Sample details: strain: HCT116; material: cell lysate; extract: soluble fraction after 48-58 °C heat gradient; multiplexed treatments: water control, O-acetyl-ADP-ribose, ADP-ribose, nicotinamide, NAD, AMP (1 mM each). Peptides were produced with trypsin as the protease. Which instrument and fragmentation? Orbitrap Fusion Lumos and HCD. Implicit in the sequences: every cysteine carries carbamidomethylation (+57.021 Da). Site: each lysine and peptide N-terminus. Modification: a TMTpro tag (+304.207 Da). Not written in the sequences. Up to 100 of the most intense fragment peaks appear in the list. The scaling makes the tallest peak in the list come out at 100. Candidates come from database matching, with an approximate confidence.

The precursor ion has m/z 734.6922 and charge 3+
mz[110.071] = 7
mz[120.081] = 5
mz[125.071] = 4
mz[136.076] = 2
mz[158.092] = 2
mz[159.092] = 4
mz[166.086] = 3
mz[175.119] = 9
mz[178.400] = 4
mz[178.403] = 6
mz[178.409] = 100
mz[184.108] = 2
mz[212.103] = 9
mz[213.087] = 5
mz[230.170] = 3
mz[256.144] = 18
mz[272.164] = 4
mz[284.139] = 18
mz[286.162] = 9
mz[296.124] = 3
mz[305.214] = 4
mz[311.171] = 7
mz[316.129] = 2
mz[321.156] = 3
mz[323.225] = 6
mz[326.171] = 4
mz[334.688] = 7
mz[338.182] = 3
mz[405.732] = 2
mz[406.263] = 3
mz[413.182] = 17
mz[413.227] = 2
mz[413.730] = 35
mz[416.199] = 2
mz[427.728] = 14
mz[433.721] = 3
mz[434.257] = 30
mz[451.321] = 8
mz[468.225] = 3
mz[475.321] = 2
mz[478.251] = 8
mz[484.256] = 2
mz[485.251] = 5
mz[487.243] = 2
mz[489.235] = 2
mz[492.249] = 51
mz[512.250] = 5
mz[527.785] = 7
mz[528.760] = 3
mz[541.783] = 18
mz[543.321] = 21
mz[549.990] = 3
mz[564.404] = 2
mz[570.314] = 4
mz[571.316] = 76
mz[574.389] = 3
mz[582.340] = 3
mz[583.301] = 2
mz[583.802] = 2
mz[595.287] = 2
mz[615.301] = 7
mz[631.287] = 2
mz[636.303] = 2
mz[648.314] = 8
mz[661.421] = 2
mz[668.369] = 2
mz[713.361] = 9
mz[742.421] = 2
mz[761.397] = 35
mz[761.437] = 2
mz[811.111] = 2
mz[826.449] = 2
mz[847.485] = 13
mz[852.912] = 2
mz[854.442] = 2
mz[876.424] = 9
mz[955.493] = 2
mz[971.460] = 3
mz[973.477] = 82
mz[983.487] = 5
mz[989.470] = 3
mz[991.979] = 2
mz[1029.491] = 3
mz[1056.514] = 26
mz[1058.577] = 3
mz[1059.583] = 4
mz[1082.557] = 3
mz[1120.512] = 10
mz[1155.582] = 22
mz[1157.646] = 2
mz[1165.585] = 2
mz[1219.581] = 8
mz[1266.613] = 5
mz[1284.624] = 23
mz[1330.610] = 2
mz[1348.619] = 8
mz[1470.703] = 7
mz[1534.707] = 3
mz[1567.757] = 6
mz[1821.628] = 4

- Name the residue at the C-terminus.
  Arginine (R).

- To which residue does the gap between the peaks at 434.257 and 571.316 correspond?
  The gap amounts to 137.059; the matching residue is histidine (H) at residue mass 137.059.

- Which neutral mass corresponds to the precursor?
  Neutral mass: 2201.055 Da; formula: (m/z − 1.00728) × 3.

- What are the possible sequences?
  EHPWEVM(+15.99)PDLYFYR (99%)

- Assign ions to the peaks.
  973.477,y7+
571.316,b2+
492.249,b5++
761.397,y5+
434.257,b1+
1056.514,y8-CH4SO+
1284.624,y10-CH4SO+
1155.582,y9-CH4SO+
543.321,a2+
541.783,b6++
256.144,internal PW-CO
284.139,internal PW
413.182,internal PWE
427.728,b4++
1120.512,y8+
286.162,b2++
876.424,y6+
175.119,y1+
713.361,prec-CH4SO+++
1219.581,y9+
648.314,y4+
1348.619,y10+
1470.703,y11-CH4SO+
615.301,b7++
334.688,b3++
110.071,Imm-H
1567.757,y12-CH4SO+
512.250,internal PWEV
485.251,y3+
983.487,b5+
213.087,internal PD
120.081,Imm-F
305.214,tag ion
159.092,Imm-W
326.171,internal PDL
406.263,a1+
321.156,y2-NH3+
338.182,y2+
1082.557,b6+
468.225,y3-NH3+
1534.707,y11+
316.129,internal WE
1330.610,y10-H2O+
158.092,y1-NH3+
631.287,y4-NH3+
955.493,a5+
487.243,y7++
489.235,internal PDLY
636.303,internal PDLYF
854.442,b4+
826.449,a4+
668.369,b3+
136.076,Imm-Y

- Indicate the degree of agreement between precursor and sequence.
  Taking 734.6932 as the calculated m/z, the error equals -1.3 ppm.

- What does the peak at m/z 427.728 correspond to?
  The ion observed at m/z 427.728 is b4++. It represents the first 4 residues (EHPW), charge 2+.

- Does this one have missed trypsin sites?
  There are none.

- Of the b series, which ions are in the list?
  b1, b2, b3, b4, b5, b6 and b7.